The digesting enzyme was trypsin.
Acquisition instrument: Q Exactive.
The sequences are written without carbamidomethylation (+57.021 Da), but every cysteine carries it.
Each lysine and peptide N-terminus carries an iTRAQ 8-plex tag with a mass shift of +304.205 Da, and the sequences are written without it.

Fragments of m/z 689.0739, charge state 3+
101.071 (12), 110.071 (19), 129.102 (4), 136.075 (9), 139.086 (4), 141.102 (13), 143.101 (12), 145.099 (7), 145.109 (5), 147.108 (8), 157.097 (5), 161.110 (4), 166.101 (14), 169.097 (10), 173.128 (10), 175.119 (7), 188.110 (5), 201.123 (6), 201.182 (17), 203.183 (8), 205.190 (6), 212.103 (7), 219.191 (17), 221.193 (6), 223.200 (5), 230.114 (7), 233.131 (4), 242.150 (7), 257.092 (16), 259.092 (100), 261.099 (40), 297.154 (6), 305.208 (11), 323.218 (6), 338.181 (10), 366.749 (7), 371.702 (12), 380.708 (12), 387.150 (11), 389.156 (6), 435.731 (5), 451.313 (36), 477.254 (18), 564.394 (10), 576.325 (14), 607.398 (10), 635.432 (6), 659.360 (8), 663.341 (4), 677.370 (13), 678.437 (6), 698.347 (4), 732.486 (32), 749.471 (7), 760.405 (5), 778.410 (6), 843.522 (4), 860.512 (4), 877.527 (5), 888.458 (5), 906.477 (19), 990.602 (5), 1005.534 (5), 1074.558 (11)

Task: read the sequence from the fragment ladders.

The 3+ precursor ion, m/z 689.0739, has neutral mass 2064.200 Da.

y series | from C-terminus | start H2O + H+ (19.018):
y1 451.313: +432.295 = K(+304.21)
y2 564.394: +113.081 = L/I
y3 635.432: +71.038 = A
y4 732.486: +97.054 = P
Taking the last y ion from MH+ leaves 1332.72 = a gap, not read here

b series, reading in from the N-terminus, initial value a proton (1.007):
b2 477.254: +476.247 = a gap, perhaps D + G, after taking off the terminal +304.21
b3 576.325: +99.071 = V
b4 677.370: +101.045 = T
b5 778.410: +101.040 = T
b6 906.477: +128.067 = Q
b7 1005.534: +99.057 = V

b 1005.534 plus y 732.486 differs from the neutral mass plus two protons by 328.19 = a gap, not read here

These steps get as far as [gap 476.247]VTTQV[gap 328.19]PALK, leaving the gaps open. I and L are not distinguished.

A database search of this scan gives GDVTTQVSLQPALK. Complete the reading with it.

476.247: [+304.2054]-GD, 476.254 by calculation
328.19: SLQ, 328.175 by calculation
Whole peptide: calculated 2064.204 Da, measured 2064.200.

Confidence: confident, 99%
Peak annotations:
451.31	y1
564.39	y2
635.43	y3
732.49	y4
366.75	y4++
477.25	b2
576.33	b3
677.37	b4
778.41	b5
906.48	b6
1005.53	b7
843.52	y5-NH3
659.36	b4-H2O
760.41	b5-H2O
888.46	b6-H2O
1074.56	b8-H2O
297.15	QPA internal
101.07	immonium Q
305.21	cleaved tag